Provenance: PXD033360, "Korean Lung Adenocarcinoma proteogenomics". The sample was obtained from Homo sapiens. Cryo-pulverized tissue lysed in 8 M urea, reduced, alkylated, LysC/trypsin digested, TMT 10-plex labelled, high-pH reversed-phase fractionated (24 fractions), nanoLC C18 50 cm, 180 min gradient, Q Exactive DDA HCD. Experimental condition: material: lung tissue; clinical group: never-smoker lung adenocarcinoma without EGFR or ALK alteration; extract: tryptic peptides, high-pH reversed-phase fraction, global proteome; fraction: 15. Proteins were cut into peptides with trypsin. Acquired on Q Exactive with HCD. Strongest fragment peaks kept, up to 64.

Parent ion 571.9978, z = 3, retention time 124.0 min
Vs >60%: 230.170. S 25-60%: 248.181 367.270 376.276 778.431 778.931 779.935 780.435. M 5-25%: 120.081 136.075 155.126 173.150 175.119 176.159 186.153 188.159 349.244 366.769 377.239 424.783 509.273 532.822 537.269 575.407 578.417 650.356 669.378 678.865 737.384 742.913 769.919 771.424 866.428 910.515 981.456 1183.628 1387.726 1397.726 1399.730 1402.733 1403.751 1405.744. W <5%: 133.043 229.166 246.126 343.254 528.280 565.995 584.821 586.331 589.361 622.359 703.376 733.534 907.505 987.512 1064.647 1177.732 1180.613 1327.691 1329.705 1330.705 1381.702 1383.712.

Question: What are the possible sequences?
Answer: (+229.16)-FC(+57.02)LSEDK(+229.16)K(+229.16) - confident, 99%

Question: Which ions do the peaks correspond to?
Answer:
cleaved tag 230.17
y(2)^2 367.27
y(1) 376.28
b(6) 981.46
b(2) 537.27
y(7)^2 669.38
a(1) 349.24
b(1) 377.24
b(3) 650.36
b(5) 866.43
y(5)^2 532.82
imm. F 120.08
y(3)^2 424.78
a(2) 509.27
b(4) 737.38
a(3) 622.36
y(2) 733.53
imm. C(cam) 133.04
y(6)^2 589.36
precursor-18^3 566.00

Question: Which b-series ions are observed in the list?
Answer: b1, b2, b3, b4, b5 and b6.

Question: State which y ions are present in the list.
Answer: y1, y2, y3, y5, y6 and y7.

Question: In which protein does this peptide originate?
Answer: Cofilin-1 (CFL1, P23528), residues 38 to 45.